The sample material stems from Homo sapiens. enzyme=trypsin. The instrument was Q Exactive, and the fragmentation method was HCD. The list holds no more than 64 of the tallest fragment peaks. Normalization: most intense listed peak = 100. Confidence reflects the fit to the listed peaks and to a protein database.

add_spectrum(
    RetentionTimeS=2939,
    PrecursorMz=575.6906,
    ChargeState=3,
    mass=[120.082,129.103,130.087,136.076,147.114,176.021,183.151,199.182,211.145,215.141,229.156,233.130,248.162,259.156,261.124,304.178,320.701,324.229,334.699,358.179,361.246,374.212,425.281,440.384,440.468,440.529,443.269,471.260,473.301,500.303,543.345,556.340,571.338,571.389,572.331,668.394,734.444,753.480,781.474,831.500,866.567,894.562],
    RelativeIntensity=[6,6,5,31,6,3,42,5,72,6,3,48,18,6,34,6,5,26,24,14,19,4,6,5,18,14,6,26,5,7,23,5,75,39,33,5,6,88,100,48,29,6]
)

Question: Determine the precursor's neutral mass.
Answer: 1724.050 Da, found by subtracting 1.00728 from the m/z and multiplying the difference by 3.

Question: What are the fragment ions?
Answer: 147.114 is y1, 248.162 is y2, 361.246 is y3, 571.389 is y5, 734.444 is y6, 831.500 is y7, 304.178 is b2, 500.303 is b4, 571.338 is b5, 668.394 is b6, 334.699 is b6 2+, 781.474 is b7, 894.562 is b8, 129.103 is y1-H2O, 130.087 is y1-NH3, 229.156 is y4-NH3 2+, 543.345 is a5, 753.480 is a7, 866.567 is a8, 183.151 is internal PL-CO, 211.145 is internal PL, 215.141 is internal IT, 233.130 is internal PY-CO, 261.124 is internal PY, 324.229 is internal PLI, 358.179 is internal PYP, 374.212 is internal IPY, 425.281 is internal PLIT, 471.260 is internal IPYP, 120.082 is imm(F), 136.076 is imm(Y)

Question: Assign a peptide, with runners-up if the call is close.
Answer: RFPVAPLIPYPLITK
Reliability: very high

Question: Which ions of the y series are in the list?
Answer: y1, y2, y3, y5, y6 and y7.